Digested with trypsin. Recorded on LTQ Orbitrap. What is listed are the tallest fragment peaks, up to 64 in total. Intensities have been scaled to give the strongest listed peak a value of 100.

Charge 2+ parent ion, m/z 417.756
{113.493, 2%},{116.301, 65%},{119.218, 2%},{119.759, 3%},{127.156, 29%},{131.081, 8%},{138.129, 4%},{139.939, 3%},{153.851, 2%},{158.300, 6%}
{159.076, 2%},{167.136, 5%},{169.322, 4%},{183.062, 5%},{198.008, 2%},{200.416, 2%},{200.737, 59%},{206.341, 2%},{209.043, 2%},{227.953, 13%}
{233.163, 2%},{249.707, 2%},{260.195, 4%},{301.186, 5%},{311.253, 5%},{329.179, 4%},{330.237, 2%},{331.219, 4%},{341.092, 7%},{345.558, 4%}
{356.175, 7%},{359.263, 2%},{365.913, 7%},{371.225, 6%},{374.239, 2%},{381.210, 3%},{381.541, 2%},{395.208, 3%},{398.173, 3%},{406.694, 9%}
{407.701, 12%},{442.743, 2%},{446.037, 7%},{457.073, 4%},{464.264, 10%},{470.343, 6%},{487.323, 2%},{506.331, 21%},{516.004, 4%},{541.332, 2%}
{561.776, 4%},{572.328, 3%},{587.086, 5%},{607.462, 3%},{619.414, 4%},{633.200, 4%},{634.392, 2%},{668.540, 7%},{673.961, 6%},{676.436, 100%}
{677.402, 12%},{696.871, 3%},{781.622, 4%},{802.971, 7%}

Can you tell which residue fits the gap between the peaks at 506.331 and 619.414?
With a residue mass of 113.084, leucine or isoleucine (L/I) matches the gap of 113.083.

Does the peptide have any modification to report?
The answer is no.

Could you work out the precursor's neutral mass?
Using (m/z − 1.00728) × 2, the mass is 833.497 Da.

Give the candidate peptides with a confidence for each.
SAGIFVLK
ID confidence: 99%

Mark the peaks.
y2 260.20, y3 359.26, y4 506.33, y5 619.41, y6 676.44, y7++ 374.24, b2 159.08, b4 329.18, a2 131.08, a4 301.19

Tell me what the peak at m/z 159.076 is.
The ion at m/z 159.076 is b2, corresponding to the first 2 residues (SA), charge 1+.

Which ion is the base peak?
m/z: 676.436 | Ion: y6 | Description: the last 6 residues (GIFVLK), charge 1+